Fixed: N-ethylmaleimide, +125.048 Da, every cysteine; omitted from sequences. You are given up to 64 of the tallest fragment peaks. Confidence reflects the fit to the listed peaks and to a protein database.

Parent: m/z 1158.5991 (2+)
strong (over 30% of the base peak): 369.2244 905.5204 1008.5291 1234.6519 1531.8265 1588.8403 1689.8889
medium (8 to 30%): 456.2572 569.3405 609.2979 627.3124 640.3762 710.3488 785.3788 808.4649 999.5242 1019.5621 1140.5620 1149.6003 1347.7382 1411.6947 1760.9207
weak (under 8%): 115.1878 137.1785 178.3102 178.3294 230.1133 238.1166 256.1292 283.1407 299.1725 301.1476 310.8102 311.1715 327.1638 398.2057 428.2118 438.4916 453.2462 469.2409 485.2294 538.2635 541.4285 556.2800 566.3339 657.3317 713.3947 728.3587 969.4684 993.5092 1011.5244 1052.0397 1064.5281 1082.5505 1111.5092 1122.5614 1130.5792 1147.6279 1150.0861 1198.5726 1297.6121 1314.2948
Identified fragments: 369.2244: y3 +PPR, 456.2572: y4 +S, 569.3405: y5 +L, 640.3762: y6 +A, 808.4649: y8 +PA, 905.5204: y9 +P, 1019.5621: y10 +N, 1147.6279: y11 +Q, 1234.6519: y12 +S, 1347.7382: y13 +L, 1531.8265: y15 +PS, 1588.8403: y16 +G, 1689.8889: y17 +T, 1760.9207: y18 +A, 1008.5291: y21²⁺ +PAS, 1052.0397: y22²⁺ +S, 301.1476: b4, 398.2057: b5 +P, 469.2409: b6 +A, 556.2800: b7 +S, 627.3124: b8 +A, 728.3587: b9 +T, 785.3788: b10 +G, 969.4684: b12 +PS, 1082.5505: b13 +L, 1411.6947: b16 +SQN, 1130.5792: y11-NH3, 999.5242: y21-H2O²⁺, 283.1407: b4-H2O, 538.2635: b7-H2O, 609.2979: b8-H2O, 710.3488: b9-H2O, 1064.5281: b13-H2O, 1149.6003: precursor-H2O²⁺, 1150.0861: precursor-NH3²⁺, 230.1133: AAS internal, 238.1166: ASP-H2O internal, 256.1292: ASP internal, 327.1638: AASP internal, 428.2118: PASAT internal
ID: AAASPASATGPSLSQNPPAALSPPR, very strong
Modified residues: none
Theoretical neutral mass: 2315.1870 Da
Mass error: -1.4 ppm
Bonds covered: 18 of 24
Protein match: Proteophosphoglycan ppg4 (FGENESH: predicted gene_3.141, A0A0K3C804)
Taxon: Rhodotorula toruloides
Observed mass: 2315.184 Da

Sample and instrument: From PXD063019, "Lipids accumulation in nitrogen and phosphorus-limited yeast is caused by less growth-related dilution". The study's record names Yarrowia lipolytica and Rhodotorula toruloides. Sample conditions: strain: IFO0880; material: cells; method: label-free data-dependent acquisition, Orbitrap Fusion Lumos. Proteins were subjected to digestion with trypsin. Frag. method: HCD.